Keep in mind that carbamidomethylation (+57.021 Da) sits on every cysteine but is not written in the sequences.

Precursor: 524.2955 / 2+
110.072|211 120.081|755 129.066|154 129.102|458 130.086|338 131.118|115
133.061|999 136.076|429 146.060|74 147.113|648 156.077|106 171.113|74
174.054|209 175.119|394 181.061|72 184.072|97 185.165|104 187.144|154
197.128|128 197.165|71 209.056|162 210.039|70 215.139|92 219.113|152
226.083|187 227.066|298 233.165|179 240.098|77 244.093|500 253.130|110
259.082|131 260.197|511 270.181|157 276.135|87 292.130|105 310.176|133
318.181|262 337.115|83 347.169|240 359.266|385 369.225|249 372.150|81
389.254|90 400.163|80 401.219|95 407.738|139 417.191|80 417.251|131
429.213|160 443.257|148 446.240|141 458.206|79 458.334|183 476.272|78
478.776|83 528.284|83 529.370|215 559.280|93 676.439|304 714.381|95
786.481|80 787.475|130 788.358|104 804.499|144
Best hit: DQQFAVVLK (99%)
Mods: none; Molecular formula: C48H78N12O14; Monoisotopic mass: 1046.5760 Da; Error: +0.4 ppm
Ion assignments:
- imm(F), 120.08
- y1-H2O, 129.10
- y1-NH3, 130.09
- y1, 147.11
- b2-H2O, 226.08
- b2-NH3, 227.07
- b2, 244.09
- y2, 260.20
- int AVV, 270.18
- int FAV, 318.18
- int QFA, 347.17
- y3, 359.27
- b3, 372.15
- int FAVV, 417.25
- int QFAV, 446.24
- y4, 458.33
- y5, 529.37
- y6, 676.44
- y7-NH3, 787.48
- y7, 804.50

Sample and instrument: Species in the dataset: Spodoptera frugiperda and Trichoplusia ni. Recorded for this sample: strain: Sf21; material: cells; extract: tryptic peptides, high pH reversed-phase prefractionated; method: MaxQuant Andromeda peak list, HCD FTMS. Protease: trypsin. Note that fragments of known charge are reported as if singly charged.